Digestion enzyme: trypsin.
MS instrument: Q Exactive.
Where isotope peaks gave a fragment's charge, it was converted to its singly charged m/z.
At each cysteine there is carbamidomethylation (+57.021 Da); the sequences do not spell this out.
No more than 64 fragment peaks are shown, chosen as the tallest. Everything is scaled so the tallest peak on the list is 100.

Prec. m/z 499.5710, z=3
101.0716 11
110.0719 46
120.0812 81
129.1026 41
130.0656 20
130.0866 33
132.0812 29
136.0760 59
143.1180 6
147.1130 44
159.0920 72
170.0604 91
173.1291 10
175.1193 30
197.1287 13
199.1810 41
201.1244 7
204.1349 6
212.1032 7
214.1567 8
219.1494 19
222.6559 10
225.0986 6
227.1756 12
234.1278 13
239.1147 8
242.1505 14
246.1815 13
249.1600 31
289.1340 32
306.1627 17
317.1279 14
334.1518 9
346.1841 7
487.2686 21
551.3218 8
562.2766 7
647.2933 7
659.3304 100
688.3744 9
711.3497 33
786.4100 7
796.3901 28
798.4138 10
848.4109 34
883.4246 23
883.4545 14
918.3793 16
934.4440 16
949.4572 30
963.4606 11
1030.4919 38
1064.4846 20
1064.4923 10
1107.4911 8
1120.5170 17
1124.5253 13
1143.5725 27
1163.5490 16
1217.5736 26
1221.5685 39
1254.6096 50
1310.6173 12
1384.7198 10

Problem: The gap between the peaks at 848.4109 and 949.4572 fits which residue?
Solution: The distance between the peaks is 101.0463, which fits the residue mass of threonine (T), 101.0477.

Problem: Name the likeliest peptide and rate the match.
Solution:
#1 WFVDTHCSAFVK (confidence 99%)

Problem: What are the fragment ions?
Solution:
| m/z | ion |
|---|---|
| 147.1130 | y1 |
| 246.1815 | y2 |
| 197.1287 | y3^2+ |
| 551.3218 | y5 |
| 711.3497 | y6 |
| 848.4109 | y7 |
| 949.4572 | y8 |
| 1064.4846 | y9 |
| 1163.5490 | y10 |
| 1310.6173 | y11 |
| 334.1518 | b2 |
| 129.1026 | y1-H2O |
| 130.0866 | y1-NH3 |
| 306.1627 | a2 |
| 110.0719 | Imm-H |
| 120.0812 | Imm-F |
| 159.0920 | Imm-W |

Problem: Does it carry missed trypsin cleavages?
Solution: There are none.

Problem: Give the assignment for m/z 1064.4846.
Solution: The identity of the m/z 1064.4846 peak is y9: the last 9 residues (DTHCSAFVK), charge 1+.

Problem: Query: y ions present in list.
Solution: y1, y2, y3, y5, y6, y7, y8, y9, y10 and y11.